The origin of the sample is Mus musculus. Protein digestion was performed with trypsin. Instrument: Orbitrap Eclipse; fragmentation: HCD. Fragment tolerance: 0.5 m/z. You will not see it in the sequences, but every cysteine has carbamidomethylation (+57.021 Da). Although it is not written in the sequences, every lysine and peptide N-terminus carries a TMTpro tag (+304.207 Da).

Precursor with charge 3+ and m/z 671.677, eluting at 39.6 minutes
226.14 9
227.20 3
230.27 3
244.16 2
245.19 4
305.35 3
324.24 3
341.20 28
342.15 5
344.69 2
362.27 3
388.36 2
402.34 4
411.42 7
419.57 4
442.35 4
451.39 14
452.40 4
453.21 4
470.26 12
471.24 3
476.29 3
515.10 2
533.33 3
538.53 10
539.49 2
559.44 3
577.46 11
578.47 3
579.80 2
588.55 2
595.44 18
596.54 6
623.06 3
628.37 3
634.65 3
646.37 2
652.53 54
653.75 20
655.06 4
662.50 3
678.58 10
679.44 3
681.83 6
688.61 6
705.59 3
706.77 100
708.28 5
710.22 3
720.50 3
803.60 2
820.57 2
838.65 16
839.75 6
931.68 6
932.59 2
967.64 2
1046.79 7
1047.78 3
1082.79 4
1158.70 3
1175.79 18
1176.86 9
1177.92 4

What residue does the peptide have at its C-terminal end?
The residue is lysine (K).

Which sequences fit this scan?
GGGTEPQDEWGGSK, secure

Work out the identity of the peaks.
y1 451.39; y1++ 226.14; y2 538.53; y3 595.44; y4 652.53; y5 838.65; y6 967.64; y7 1082.79; b1 362.27; b2 419.57; b3 476.29; b4 577.46; b5 706.77; b6 803.60; b7 931.68; b8 1046.79; b9 1175.79; b9++ 588.55; b4-H2O 559.44; b5-H2O 688.61; a5 678.58; y1 iso1 452.40; y2 iso1 539.49; y3 iso1 596.54; y5 iso1 839.75; b7 iso1 932.59; b8 iso1 1047.78; b9 iso1 1176.86

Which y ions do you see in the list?
y1, y2, y3, y4, y5, y6 and y7.